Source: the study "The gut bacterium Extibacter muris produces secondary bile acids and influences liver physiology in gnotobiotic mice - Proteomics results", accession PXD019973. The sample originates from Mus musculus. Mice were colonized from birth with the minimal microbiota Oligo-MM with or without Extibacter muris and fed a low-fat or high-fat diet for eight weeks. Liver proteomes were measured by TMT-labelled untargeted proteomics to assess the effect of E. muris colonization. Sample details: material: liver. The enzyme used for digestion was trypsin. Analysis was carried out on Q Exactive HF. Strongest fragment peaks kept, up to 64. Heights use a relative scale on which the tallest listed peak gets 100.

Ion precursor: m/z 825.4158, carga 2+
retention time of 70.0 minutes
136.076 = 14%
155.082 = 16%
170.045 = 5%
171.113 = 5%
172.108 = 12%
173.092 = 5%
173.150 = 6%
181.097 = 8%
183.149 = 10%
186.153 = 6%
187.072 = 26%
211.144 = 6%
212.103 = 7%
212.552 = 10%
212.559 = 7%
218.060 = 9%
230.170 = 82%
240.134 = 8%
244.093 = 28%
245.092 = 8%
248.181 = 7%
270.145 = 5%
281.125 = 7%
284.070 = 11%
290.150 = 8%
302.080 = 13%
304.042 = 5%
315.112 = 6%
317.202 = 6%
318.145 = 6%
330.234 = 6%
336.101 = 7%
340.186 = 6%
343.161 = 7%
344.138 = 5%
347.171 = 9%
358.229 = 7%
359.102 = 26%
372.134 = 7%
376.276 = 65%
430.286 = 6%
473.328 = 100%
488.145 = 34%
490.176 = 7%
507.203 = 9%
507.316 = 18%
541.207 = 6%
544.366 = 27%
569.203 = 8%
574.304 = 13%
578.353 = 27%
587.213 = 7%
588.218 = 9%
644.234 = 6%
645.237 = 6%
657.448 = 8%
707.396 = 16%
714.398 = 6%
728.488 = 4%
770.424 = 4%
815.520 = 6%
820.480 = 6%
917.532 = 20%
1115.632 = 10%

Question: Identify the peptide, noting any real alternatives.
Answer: C(+57.02)GPGYPTPLEAMK(+229.16)
ID confidence: near certain
Not ruled out: none close

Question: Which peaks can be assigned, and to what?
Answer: 136.076 is Y immonium, 212.103 is GPG internal, 218.060 is b2, 230.170 is intact tag, 315.112 is b3, 318.145 is PGY internal, 340.186 is PLE internal, 344.138 is a4, 372.134 is b4, 376.276 is y1, 507.316 is y2, 578.353 is y3, 707.396 is y4, 820.480 is y5, 917.532 is y6, 1115.632 is y8

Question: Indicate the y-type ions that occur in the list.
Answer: y1, y2, y3, y4, y5, y6 and y8.

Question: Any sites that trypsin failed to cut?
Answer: The peptide contains none.